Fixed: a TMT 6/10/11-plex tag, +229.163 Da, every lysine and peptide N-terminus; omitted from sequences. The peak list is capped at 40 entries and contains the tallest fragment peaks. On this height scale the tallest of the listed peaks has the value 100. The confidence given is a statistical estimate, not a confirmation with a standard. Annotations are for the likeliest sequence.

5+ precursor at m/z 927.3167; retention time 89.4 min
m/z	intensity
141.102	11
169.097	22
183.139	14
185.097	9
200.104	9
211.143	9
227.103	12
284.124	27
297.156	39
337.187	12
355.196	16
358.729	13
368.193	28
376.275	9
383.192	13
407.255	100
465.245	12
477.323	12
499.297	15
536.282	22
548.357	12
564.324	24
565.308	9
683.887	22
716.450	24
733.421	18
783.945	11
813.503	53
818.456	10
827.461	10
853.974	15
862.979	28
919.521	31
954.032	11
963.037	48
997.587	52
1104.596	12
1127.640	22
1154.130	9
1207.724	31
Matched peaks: 141.102 -> internal-PA-28, 169.097 -> internal-PA, 200.104 -> internal-QA, 211.143 -> internal-LP, 227.103 -> internal-PE, 284.124 -> internal-DPA, 297.156 -> internal-PAQ, 337.187 -> internal-APAP, 358.729 -> y5^2+, 368.193 -> internal-QAAP, 376.275 -> y1, 383.192 -> internal-VDPA, 407.255 -> y6^2+, 465.245 -> internal-PAPAQ, 477.323 -> y2, 499.297 -> y8^2+, 536.282 -> internal-PAPAQA, 548.357 -> y3, 564.324 -> b8^2+, 683.887 -> b11^2+, 716.450 -> y5, 733.421 -> b12^2+, 783.945 -> b13^2+, 813.503 -> y6, 818.456 -> b14-18^2+, 827.461 -> b14^2+, 853.974 -> b15-18^2+, 862.979 -> b15^2+, 919.521 -> b16^2+, 954.032 -> b17-18^2+, 963.037 -> b17^2+, 997.587 -> y8, 1104.596 -> b20^2+, 1127.640 -> b8, 1154.130 -> b21^2+, 1207.724 -> y10
Proposed peptide: YRLPPGVDPAAVTSALSPEGVLSIQAAPAPAQAPLPSPPAATK
Assignment confidence: 0.90
Mods: only the fixed ones
Precursor mass error: -5.6 ppm
Neutral mass: 4631.547 Da

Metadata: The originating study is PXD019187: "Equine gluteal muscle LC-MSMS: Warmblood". The specimen is from Equus caballus. Experimental condition: strain: Warmblood; material: gluteus medius muscle; mixed groups: myofibrillar myopathy and control horses in one TMT10 set; extract: RIPA buffer protein extract, tryptic peptides. Proteins were subjected to digestion with trypsin. The mass spectrometer was Q Exactive HF.